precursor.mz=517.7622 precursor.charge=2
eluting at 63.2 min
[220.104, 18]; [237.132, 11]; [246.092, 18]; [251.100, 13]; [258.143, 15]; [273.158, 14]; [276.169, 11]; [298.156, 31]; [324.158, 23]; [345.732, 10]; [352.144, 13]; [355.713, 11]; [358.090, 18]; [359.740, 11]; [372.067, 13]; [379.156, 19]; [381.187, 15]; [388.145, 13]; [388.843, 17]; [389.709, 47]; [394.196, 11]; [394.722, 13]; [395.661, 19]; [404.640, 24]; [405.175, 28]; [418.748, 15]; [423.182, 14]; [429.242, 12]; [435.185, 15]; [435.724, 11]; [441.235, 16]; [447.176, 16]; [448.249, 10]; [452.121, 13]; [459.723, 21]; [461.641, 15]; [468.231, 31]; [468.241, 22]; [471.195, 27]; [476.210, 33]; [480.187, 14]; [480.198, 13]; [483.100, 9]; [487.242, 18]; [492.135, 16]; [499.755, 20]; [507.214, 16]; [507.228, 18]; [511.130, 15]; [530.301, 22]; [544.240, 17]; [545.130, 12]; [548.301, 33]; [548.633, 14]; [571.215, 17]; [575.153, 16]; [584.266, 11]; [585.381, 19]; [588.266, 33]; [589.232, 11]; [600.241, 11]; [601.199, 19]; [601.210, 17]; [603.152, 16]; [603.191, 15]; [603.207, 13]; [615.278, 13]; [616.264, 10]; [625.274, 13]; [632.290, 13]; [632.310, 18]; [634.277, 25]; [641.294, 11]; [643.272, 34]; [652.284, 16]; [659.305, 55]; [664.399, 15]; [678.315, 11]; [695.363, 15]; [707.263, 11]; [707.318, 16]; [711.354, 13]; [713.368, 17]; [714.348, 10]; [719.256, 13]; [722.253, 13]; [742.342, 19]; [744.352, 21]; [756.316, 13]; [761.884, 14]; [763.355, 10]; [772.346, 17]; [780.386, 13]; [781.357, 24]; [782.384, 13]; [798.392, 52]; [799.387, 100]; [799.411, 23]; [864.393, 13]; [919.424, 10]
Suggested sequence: VHSYTATQK
Conf.: confident, 99%
PTMs: none; Molecular formula: C45H71N13O15; Theoretical neutral mass: 1033.5193 Da; Explained intensity: 21%; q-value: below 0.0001; Residues whose order the peaks leave open: T7-K9
Labelled peaks: b2 (237.132) | y2-NH3 (258.143) | b3 (324.158) | y4-H2O (429.242) | y8-NH3++ (459.723) | y8++ (468.231) | y5-H2O (530.301) | y5 (548.301) | b5 (588.266) | b6-H2O (641.294) | b6 (659.305) | y6 (711.354) | b7-H2O (742.342) | y7-H2O (780.386) | y7-NH3 (781.357) | y7 (798.392)

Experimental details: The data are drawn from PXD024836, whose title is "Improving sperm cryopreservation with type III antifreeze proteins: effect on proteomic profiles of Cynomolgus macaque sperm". Experimental condition: organism: Macaca fascicularis; material: sperm. Proteins were subjected to digestion with trypsin. The data come from timsTOF Pro.